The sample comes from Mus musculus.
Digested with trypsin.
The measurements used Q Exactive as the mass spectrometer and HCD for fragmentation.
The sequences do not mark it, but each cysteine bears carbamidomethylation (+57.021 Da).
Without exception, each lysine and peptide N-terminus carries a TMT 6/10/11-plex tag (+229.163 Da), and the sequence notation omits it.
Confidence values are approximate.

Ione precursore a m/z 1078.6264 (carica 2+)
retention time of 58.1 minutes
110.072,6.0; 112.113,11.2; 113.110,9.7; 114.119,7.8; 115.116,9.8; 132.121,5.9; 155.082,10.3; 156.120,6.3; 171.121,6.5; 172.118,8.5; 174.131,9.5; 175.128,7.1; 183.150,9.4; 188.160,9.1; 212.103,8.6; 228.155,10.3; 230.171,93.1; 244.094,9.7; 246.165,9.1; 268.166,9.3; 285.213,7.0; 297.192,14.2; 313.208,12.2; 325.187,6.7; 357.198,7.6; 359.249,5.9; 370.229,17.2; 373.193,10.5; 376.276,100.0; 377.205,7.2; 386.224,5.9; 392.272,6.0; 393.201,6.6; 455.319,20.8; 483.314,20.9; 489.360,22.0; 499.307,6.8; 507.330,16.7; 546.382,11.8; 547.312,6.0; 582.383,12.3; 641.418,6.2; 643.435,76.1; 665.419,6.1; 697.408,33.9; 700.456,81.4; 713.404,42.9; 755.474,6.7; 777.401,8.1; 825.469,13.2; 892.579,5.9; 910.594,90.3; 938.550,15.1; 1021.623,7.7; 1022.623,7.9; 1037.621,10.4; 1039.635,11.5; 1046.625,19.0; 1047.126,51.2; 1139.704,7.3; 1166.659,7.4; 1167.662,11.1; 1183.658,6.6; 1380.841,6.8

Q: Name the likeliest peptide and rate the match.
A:
1. M[Dioxidation]GLVDQLVEPLGPGIK (90%)

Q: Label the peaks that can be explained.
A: y1 (376.28), y2 (489.36), y3 (546.38), y4 (643.44), y5 (700.46), y7 (910.59), y8 (1039.64), b1 (393.20), b5 (777.40), y1-17 (359.25), y8-18 (1021.62), int. GPG (212.10), int. PLG (268.17), int. LGPG (325.19), whole tag (230.17), y8-18+i (1022.62)

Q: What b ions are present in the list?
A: b1 and b5.

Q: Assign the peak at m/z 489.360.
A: At m/z 489.360 the ion is y2, which denotes the last 2 residues (IK), charge 1+.

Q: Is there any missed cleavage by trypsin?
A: The peptide contains none.